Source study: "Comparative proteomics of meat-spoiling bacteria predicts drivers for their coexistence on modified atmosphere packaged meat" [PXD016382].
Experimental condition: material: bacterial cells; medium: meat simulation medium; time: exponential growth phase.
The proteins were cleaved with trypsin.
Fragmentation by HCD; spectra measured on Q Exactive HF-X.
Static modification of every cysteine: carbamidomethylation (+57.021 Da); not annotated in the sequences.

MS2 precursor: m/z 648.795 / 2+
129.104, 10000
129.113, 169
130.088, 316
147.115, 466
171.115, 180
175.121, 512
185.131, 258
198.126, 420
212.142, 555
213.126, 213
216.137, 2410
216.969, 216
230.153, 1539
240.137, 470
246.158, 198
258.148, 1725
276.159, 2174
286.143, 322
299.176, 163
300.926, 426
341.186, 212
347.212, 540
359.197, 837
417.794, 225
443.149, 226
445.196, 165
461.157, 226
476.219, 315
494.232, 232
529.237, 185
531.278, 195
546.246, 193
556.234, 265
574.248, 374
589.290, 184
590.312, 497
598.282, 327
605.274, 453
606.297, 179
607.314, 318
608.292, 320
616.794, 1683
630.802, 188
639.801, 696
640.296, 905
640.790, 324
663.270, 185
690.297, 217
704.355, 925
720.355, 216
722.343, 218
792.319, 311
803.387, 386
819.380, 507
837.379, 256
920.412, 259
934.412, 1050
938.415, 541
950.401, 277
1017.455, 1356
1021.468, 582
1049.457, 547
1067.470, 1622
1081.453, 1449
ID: SKM[Oxidation]DDNGWTAR (confidence 99%)
PTMs: oxidation on M3
Elemental formula: C52H81N17O20S
Intensity explained: 28%
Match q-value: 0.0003
Observed mass: 1295.575 Da
Ions assigned:
129.104, 10000 none
129.113, 169 immonium R
130.088, 316 none
147.115, 466 none
171.115, 180 none
175.121, 512 y1
185.131, 258 none
198.126, 420 b2-18
212.142, 555 none
213.126, 213 none
216.137, 2410 b2
216.969, 216 none
230.153, 1539 none
240.137, 470 none
246.158, 198 y2
258.148, 1725 none
276.159, 2174 none
286.143, 322 none
299.176, 163 b3-64
300.926, 426 none
341.186, 212 none
347.212, 540 y3
359.197, 837 none
417.794, 225 none
443.149, 226 none
445.196, 165 none
461.157, 226 none
476.219, 315 none
494.232, 232 none
529.237, 185 none
531.278, 195 none
546.246, 193 none
556.234, 265 none
574.248, 374 none
589.290, 184 none
590.312, 497 y5
598.282, 327 none
605.274, 453 y10^2
606.297, 179 none
607.314, 318 none
608.292, 320 none
616.794, 1683 parent-64^2
630.802, 188 none
639.801, 696 none
640.296, 905 none
640.790, 324 none
663.270, 185 none
690.297, 217 none
704.355, 925 y6
720.355, 216 none
722.343, 218 none
792.319, 311 none
803.387, 386 none
819.380, 507 y7
837.379, 256 none
920.412, 259 none
934.412, 1050 y8
938.415, 541 none
950.401, 277 none
1017.455, 1356 y9-64
1021.468, 582 none
1049.457, 547 none
1067.470, 1622 none
1081.453, 1449 y9